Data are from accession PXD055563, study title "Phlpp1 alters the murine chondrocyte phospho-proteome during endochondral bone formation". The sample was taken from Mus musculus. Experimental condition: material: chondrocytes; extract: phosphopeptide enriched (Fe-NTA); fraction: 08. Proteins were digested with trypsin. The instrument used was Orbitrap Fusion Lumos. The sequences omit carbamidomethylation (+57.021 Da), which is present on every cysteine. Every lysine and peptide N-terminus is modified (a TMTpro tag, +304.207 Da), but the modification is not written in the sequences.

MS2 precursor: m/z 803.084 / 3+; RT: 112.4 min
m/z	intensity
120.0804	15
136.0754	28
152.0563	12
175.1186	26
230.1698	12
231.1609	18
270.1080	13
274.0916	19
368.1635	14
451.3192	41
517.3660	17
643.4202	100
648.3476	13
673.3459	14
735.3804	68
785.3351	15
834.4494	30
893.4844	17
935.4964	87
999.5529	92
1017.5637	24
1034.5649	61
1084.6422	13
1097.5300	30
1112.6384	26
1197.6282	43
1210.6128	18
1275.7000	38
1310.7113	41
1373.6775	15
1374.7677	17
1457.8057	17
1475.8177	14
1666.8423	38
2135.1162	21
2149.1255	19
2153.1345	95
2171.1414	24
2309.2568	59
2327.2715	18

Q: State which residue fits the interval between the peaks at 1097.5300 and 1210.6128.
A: Observed difference: 113.0828. Matching residue: leucine or isoleucine (L/I). Residue mass: 113.0841.

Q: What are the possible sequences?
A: RLS[Phospho]PGSDIYVTVSSMALAR
Confidence in the match: confident
Next best: -

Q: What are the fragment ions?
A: 643.4202 is b3-H3PO4 | 999.5529 is b7-H3PO4 | 935.4964 is y9 | 735.3804 is y7 | 1034.5649 is y10 | 1197.6282 is y11 | 1310.7113 is y12 | 1275.7000 is b9-H3PO4 | 1666.8423 is y16 | 834.4494 is y8 | 1097.5300 is b7 | 136.0754 is immonium Y | 175.1186 is y1 | 1112.6384 is b8-H3PO4 | 231.1609 is b1^2+ | 1210.6128 is b8 | 1374.7677 is b10-H3PO4 | 1373.6775 is b9 | 1475.8177 is b11-H3PO4 | 648.3476 is y6